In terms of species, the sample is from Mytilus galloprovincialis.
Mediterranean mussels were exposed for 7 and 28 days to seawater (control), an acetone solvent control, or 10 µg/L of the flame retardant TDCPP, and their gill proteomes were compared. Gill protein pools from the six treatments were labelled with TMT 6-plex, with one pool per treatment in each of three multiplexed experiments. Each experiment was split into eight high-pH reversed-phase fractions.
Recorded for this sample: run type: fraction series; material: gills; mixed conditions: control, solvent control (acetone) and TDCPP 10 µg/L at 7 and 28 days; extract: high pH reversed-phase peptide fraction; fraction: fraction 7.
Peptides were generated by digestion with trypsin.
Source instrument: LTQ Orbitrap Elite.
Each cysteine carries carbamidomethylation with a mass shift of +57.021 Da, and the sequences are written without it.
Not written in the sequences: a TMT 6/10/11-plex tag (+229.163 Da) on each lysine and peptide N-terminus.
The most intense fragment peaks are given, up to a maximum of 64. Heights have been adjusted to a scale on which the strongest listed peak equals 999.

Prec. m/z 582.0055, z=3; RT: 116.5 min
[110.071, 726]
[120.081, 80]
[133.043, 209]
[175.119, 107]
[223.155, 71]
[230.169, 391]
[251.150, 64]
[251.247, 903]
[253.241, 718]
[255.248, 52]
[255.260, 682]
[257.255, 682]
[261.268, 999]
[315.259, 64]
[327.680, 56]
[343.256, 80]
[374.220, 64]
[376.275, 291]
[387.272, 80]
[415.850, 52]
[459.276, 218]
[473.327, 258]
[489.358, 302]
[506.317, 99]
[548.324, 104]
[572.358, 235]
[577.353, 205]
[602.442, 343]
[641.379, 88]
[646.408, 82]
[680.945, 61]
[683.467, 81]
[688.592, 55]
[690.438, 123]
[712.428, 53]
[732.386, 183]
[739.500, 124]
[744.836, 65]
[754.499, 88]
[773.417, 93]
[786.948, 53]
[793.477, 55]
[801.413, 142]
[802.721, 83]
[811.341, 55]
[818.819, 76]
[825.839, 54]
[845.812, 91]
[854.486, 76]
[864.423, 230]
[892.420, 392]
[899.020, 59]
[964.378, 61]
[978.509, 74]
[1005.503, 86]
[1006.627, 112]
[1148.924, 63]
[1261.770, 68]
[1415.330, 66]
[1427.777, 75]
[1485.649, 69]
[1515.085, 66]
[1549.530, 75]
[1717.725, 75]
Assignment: GATICCLHLIK, probability 0.99
PTMs: only the fixed ones; Chemical formula: C71[13C]8H136N18[15N]2O19S2; Calculated mass: 1742.9941 Da; Cleavages seen: 8 of 10; Organism: Mytilus galloprovincialis; Observed mass: 1742.995 Da; Residues whose order the peaks leave open: G1-T3
What each peak is:
[110.071, 726] immonium H
[120.081, 80] ?
[133.043, 209] immonium C(cam)
[175.119, 107] ?
[223.155, 71] ?
[230.169, 391] intact tag
[251.150, 64] ?
[251.247, 903] ?
[253.241, 718] ?
[255.248, 52] ?
[255.260, 682] ?
[257.255, 682] ?
[261.268, 999] ?
[315.259, 64] ?
[327.680, 56] ?
[343.256, 80] ?
[374.220, 64] ?
[376.275, 291] y1
[387.272, 80] ?
[415.850, 52] ?
[459.276, 218] b3
[473.327, 258] ?
[489.358, 302] y2
[506.317, 99] ?
[548.324, 104] ?
[572.358, 235] b4
[577.353, 205] ?
[602.442, 343] y3
[641.379, 88] ?
[646.408, 82] ?
[680.945, 61] ?
[683.467, 81] ?
[688.592, 55] ?
[690.438, 123] ?
[712.428, 53] ?
[732.386, 183] b5
[739.500, 124] y4
[744.836, 65] ?
[754.499, 88] ?
[773.417, 93] ?
[786.948, 53] ?
[793.477, 55] ?
[801.413, 142] ?
[802.721, 83] ?
[811.341, 55] ?
[818.819, 76] ?
[825.839, 54] ?
[845.812, 91] ?
[854.486, 76] ?
[864.423, 230] a6
[892.420, 392] b6
[899.020, 59] ?
[964.378, 61] ?
[978.509, 74] ?
[1005.503, 86] b7
[1006.627, 112] ?
[1148.924, 63] ?
[1261.770, 68] ?
[1415.330, 66] ?
[1427.777, 75] ?
[1485.649, 69] ?
[1515.085, 66] ?
[1549.530, 75] ?
[1717.725, 75] ?